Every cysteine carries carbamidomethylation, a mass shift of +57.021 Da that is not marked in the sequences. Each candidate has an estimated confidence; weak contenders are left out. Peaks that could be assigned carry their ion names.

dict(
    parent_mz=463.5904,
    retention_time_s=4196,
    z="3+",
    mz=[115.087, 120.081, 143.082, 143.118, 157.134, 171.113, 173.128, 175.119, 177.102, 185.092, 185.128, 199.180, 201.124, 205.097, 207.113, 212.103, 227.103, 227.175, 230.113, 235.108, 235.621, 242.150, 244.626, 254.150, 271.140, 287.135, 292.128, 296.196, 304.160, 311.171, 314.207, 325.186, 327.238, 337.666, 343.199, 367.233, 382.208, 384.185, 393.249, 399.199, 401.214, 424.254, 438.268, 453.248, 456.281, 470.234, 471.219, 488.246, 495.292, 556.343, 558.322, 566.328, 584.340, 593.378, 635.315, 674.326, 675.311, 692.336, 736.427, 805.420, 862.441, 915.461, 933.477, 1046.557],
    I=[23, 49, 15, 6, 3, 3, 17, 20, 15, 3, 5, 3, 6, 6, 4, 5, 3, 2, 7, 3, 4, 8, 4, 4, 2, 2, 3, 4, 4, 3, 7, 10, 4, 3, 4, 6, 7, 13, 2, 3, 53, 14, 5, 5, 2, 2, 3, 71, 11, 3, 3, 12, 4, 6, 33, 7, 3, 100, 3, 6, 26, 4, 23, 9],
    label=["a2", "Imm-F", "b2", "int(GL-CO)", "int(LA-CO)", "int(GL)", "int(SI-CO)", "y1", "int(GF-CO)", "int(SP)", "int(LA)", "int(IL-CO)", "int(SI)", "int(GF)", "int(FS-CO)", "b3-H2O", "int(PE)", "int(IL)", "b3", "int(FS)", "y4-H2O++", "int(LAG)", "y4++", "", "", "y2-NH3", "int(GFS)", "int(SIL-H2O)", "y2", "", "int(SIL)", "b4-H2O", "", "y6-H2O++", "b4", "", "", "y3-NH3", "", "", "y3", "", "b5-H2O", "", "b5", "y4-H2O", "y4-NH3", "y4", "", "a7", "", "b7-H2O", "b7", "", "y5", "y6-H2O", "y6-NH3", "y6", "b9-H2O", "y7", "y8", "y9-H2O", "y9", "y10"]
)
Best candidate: AASILAGLGFSPER
Match probability: 99%
Chemical formula: C62H101N17O19
Backbone bonds with an ion: 12 of 13
Observed mass: 1387.749 Da
Order not fixed by the main ion series: none

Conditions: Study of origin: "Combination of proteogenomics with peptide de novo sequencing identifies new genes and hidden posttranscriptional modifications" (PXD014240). Sample organism: Sordaria macrospora. Digestion: trypsin.